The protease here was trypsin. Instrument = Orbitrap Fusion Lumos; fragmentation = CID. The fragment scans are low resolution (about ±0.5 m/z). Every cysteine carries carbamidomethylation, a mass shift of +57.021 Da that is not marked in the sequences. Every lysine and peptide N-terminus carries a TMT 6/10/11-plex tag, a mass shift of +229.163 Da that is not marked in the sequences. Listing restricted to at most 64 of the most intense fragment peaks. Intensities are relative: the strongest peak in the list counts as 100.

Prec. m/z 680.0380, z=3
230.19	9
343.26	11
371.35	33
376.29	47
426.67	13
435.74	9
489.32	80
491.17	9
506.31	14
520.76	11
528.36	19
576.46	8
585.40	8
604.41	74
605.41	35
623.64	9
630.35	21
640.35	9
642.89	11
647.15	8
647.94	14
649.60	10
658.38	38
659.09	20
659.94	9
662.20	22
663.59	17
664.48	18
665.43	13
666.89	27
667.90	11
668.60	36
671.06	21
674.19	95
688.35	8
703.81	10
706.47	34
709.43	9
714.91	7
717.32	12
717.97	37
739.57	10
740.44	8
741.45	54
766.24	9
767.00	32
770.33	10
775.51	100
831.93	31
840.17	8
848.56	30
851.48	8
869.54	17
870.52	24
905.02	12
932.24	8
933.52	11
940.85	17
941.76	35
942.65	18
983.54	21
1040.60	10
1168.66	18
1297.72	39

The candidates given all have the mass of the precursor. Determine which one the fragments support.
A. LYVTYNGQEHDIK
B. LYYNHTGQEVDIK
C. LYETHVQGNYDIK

A. Matches (b and y ions) = 24 for A, 12 for B and 10 for C.

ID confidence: almost certain, 99%
Interpreted peaks:
b11^2: 775.51
precursor-18^3: 674.19
y2: 489.32
y3: 604.41
y4: 741.45
y1: 376.29
b9: 1297.72
b4: 706.47
y4^2: 371.35
y11^2: 767.00
b12^2: 831.93
y12^2: 848.56
y9^2: 666.89
y5: 870.52
b6: 983.54
y7^2: 528.36
b8: 1168.66
b5: 869.54
b2: 506.31
y10^2: 717.32
b7^2: 520.76
b1: 343.26
b7: 1040.60
b9^2: 649.60
b9-18^2: 640.35
y5^2 or b5^2: 435.74
b5-18: 851.48
y8^2: 585.40
y12-17^2: 840.17
b4-18: 688.35